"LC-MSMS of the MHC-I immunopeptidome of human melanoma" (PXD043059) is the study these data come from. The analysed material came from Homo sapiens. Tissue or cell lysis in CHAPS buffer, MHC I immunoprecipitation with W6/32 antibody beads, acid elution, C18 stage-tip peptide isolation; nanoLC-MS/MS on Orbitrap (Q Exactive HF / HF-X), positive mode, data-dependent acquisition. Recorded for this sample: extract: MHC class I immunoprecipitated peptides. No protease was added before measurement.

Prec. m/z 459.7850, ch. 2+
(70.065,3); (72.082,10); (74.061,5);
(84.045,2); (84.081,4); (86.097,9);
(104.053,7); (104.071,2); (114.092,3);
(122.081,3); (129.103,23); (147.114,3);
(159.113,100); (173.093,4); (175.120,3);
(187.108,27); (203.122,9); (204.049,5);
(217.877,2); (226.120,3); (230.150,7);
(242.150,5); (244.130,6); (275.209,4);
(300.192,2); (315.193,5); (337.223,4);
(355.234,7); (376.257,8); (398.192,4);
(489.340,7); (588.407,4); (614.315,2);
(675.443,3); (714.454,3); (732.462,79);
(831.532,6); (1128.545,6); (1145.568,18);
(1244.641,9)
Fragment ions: 147.114 -> y1 | 275.209 -> y2 | 376.257 -> y3 | 489.340 -> y4 | 588.407 -> y5 | 675.443 -> y6 | 732.462 -> y7 | 831.532 -> y8 | 187.108 -> b2 | 244.130 -> b3 | 129.103 -> y1-H2O | 714.454 -> y7-H2O | 226.120 -> b3-H2O | 159.113 -> a2 | 230.150 -> int(TK) | 300.192 -> int(SVI) | 72.082 -> immonium V | 74.061 -> immonium T | 84.081 -> immonium K-NH3 | 86.097 -> immonium L/I
First choice: SVGSVITKK [99%]
Molecular formula: C40H75N11O13 | Monoisotopic mass: 917.5546 Da | Precursor mass error: +0.9 ppm | Intensity explained: 75% | Cleavages seen: 8 of 8 | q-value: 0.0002 | From protein: Tumor protein D52 (TPD52, P55327) | Protein positions: 156-164 | Species: Homo sapiens